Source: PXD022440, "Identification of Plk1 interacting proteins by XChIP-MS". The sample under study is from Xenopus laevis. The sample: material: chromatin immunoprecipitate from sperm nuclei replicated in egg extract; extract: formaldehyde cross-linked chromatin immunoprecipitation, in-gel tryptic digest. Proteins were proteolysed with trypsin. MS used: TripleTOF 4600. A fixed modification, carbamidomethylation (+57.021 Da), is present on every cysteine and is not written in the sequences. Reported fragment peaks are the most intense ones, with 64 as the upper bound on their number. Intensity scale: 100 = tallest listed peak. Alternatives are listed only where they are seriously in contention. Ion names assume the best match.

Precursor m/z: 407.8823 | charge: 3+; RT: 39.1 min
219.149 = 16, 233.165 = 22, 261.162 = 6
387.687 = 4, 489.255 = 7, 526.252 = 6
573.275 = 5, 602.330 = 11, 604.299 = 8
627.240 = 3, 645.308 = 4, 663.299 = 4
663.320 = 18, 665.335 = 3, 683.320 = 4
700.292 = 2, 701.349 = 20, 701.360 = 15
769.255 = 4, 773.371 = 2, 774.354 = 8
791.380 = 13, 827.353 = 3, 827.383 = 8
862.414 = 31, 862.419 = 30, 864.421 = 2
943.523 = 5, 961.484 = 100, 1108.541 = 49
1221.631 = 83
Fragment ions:
| m/z | ion |
|---|---|
| 526.252 | y4 |
| 663.320 | y5 +H |
| 791.380 | y6 +Q |
| 862.414 | y7 +A |
| 961.484 | y8 +V |
| 1108.541 | y9 +F |
| 261.162 | b2 +LF |
| 645.308 | y5-18 |
| 773.371 | y6-18 |
| 774.354 | y6-17 |
| 233.165 | a2 |
| 1221.631 | p |
Putative peptide: LFVAQHESYK
Reliability: 99%
Monoisotopic mass: 1220.6190 Da
Error: +5.0 ppm
Backbone bonds with an ion: 6 of 9
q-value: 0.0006
Protein match: Electron transfer flavoprotein subunit alpha (etfa.S, Q4QR22)
Species: Xenopus laevis
Measured neutral mass: 1220.625 Da